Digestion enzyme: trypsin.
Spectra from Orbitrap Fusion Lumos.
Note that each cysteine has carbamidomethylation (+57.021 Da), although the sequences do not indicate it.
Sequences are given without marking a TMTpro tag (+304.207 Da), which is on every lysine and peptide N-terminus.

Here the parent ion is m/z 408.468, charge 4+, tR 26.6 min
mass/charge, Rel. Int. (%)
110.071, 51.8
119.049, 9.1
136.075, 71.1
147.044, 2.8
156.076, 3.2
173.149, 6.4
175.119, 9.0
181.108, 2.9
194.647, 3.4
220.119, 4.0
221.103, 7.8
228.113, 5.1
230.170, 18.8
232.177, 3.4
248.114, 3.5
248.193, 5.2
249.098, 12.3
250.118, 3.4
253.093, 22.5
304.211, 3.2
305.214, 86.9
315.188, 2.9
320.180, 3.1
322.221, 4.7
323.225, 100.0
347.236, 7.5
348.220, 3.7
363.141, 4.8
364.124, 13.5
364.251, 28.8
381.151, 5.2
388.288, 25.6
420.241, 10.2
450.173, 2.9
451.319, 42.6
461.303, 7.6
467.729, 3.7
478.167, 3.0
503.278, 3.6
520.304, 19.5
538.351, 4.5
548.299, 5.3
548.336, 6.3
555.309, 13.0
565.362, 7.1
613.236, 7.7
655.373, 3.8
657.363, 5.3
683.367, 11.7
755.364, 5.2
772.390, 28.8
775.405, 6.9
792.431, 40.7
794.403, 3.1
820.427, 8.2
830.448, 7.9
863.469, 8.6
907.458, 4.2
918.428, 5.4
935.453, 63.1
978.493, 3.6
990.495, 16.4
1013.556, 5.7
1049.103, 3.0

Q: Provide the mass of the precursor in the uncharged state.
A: 1629.843 Da, calculated as (m/z − 1.00728) × 4.

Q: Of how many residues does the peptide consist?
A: 8 residues in total.

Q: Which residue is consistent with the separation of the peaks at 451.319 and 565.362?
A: The gap amounts to 114.043; the matching residue is asparagine (N) at residue mass 114.043.

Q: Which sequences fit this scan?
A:
* YSQHDMNK	confident, 99%

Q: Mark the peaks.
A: {"H immonium": 110.071, "Y immonium": 136.075, "tag ion": 305.214, "internal QHD": 381.151, "y1": 451.319, "y2-NH3": 548.336, "b2": 555.309, "y2": 565.362, "a3": 655.373, "b3": 683.367, "a4": 792.431, "y4-NH3": 794.403, "b4": 820.427, "a5": 907.458, "b5-NH3": 918.428, "b5": 935.453}

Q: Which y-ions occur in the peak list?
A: y1 and y2.